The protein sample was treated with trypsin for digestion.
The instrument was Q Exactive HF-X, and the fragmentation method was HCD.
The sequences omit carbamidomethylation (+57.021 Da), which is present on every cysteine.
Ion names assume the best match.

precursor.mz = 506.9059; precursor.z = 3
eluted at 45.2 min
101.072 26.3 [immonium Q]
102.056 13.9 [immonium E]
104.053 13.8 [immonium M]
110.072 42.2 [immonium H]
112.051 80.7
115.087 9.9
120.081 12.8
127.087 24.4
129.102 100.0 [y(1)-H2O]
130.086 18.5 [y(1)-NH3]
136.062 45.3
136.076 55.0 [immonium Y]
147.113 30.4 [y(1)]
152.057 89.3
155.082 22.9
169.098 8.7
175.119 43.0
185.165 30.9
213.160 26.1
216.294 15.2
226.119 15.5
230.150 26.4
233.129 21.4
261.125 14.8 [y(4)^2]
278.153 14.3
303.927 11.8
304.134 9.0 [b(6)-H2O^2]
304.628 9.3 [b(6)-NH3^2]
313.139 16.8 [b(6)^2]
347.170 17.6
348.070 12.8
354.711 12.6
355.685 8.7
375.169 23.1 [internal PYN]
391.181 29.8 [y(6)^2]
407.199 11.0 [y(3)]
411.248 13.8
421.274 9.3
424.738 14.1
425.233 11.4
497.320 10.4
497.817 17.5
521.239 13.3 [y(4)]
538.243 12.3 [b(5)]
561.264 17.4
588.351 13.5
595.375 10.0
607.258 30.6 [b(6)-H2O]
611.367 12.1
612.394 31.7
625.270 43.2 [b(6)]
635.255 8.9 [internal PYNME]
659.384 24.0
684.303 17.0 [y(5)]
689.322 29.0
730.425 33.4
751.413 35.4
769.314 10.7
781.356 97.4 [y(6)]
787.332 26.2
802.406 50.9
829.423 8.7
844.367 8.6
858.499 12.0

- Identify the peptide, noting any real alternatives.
  SAHQNSLPYNMEK
Match confidence: 98%

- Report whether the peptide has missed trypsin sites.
  None present.

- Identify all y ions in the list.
  y1, y3, y4, y5 and y6.